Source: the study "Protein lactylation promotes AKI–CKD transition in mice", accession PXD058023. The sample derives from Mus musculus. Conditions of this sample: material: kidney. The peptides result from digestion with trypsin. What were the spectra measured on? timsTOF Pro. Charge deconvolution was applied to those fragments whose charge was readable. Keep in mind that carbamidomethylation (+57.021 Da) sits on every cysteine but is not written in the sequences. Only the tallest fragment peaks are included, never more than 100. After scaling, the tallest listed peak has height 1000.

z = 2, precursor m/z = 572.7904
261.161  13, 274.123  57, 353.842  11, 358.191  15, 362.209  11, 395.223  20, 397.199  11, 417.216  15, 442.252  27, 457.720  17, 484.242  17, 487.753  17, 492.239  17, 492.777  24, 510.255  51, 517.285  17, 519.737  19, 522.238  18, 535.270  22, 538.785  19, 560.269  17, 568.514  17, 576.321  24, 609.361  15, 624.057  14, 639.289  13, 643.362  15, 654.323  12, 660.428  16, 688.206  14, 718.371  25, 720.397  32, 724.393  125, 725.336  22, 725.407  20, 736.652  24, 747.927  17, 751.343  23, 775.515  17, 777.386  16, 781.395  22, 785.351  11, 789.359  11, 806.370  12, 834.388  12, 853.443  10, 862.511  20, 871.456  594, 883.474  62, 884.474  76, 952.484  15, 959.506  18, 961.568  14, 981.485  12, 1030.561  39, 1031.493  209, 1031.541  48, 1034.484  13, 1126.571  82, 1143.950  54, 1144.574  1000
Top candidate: LCFK[hydroxyisobutyryl]DFTK - probable, 90%
Elemental formula: C53H81N11O15S
Calculated mass: 1143.5634 Da
Share of listed intensity explained: 65%
Backbone bonds with an ion: 5 of 7
Species: Mus musculus
Precursor neutral mass: 1143.566 Da
Residues whose order the peaks leave open: F6-K8
Labelled peaks:
mz,ion
274.123,b2
395.223,y3
492.239,y4-H2O
510.255,y4
522.238,internal CFK[hydroxyisobutyryl]
724.393,y5
853.443,y6-H2O
871.456,y6
1031.493,y7
1144.574,precursor